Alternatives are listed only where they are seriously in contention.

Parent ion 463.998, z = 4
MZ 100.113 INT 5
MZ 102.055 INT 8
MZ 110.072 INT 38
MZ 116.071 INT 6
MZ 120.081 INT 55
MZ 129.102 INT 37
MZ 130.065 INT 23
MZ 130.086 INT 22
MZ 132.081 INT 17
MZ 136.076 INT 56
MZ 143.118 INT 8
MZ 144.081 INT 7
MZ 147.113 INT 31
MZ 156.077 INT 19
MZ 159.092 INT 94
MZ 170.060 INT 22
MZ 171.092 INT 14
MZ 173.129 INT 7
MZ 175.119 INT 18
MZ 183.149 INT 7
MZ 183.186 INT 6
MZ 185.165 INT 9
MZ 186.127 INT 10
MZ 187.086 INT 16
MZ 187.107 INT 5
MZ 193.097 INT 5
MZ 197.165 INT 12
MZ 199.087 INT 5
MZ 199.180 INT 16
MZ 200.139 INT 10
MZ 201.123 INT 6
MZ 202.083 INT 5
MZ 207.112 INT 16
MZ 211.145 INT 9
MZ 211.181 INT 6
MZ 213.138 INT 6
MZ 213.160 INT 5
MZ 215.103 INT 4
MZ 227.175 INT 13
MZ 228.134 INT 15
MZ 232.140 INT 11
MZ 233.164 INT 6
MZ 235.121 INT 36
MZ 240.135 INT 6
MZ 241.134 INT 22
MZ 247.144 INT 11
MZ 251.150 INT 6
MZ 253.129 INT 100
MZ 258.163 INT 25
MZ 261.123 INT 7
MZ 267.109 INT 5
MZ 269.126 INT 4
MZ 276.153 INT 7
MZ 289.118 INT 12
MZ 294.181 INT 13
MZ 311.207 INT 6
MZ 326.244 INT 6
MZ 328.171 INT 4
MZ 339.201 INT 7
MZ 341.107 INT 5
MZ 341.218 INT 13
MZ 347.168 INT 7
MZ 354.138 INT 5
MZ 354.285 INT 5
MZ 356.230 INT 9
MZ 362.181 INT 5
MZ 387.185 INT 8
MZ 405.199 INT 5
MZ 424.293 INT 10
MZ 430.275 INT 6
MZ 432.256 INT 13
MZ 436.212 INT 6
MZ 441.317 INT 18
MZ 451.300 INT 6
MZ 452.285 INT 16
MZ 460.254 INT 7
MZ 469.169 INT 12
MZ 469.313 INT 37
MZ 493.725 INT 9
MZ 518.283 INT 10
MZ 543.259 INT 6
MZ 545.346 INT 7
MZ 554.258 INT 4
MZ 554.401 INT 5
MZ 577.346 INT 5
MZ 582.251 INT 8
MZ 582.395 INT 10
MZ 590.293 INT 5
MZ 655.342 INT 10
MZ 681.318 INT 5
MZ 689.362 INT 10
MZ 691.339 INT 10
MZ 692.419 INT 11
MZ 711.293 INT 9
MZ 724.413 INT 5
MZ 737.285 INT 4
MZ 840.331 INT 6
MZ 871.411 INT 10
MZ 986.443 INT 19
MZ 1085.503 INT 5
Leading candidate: KLNLIWVDSEHLEEK
Assignment confidence: near certain, 99%
Mods: none; Elemental formula: C84H133N21O26; Calculated mass: 1851.9731 Da; Explained intensity: 35%; Cleavages seen: 11 of 14; Protein match: CTP synthase (pyr-7, Q7RZV2); Neutral mass: 1851.963 Da
Marked peaks: [(159.092, "W immonium"), (110.072, "H immonium"), (469.313, "b4"), (129.102, "y1-H2O"), (147.113, "y1"), (130.086, "y1-NH3"), (986.443, "y8"), (441.317, "a4"), (452.285, "b4-NH3"), (341.218, "internal LNL"), (469.169, "internal DSEH"), (871.411, "y7"), (655.342, "y5"), (518.283, "y4"), (582.395, "b5"), (356.230, "b3"), (493.725, "y8++"), (102.055, "E immonium"), (387.185, "y3-H2O"), (276.153, "y2"), (339.201, "b3-NH3"), (451.300, "b4-H2O"), (436.212, "y7++"), (543.259, "y9++"), (354.138, "internal SEH"), (554.401, "a5"), (1085.503, "y9"), (405.199, "y3"), (328.171, "y5++")]

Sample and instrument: This one is from Neurospora crassa. Recorded for this sample: strain: FGSC 2489; genotype: wild type; medium: Vogel's salts, pre-grown on 2% sucrose; treatment: glucomannodextrins; dose: 2 mM; time: 2 minute. The proteins had been digested by trypsin. Spectra were acquired on Q Exactive.